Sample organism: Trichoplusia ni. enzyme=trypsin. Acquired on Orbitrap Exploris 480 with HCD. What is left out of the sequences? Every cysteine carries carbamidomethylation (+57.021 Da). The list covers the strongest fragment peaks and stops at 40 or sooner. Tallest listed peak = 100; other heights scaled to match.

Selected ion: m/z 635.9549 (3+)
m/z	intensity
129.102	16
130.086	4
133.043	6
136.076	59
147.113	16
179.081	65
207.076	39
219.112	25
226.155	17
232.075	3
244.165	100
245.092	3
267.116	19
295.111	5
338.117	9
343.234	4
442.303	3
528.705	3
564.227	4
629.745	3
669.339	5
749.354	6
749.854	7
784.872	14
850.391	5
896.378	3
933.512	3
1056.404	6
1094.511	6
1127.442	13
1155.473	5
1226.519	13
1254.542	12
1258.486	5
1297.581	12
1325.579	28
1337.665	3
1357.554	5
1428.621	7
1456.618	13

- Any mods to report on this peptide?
  Modified: yes (carbamylation on the N-terminus).

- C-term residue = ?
  Lysine, symbol K.

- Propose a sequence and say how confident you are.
  (carb)-YMACCMLYRGDVVPK, 0.90

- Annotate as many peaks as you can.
  147.113: y1 +K
244.165: y2 +P
343.234: y3 +V
442.303: y4 +V
933.512: y8
1337.665: y11 +CML
669.339: y11++
749.354: y12++ +C
784.872: y13++ +A
850.391: y14++ +M
207.076: b1 +(carb)-Y
338.117: b2 +M
129.102: y1-H2O
130.086: y1-NH3
226.155: y2-H2O
179.081: a1
232.075: internal AC
133.043: C(cam) immonium
136.076: Y immonium
749.854: y12++ iso1

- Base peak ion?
  The signal at m/z 244.165 is annotated y2: the last 2 residues (PK), charge 1+.

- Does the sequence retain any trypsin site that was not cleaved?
  Missed after R9; count 1.

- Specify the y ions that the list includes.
  y1, y2, y3, y4, y8, y11, y12, y13 and y14.

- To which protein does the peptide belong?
  Tubulin alpha chain (LOC113497986, A0A2H4WW89), residues 312 to 326 (other genes whose proteins hold it: 3).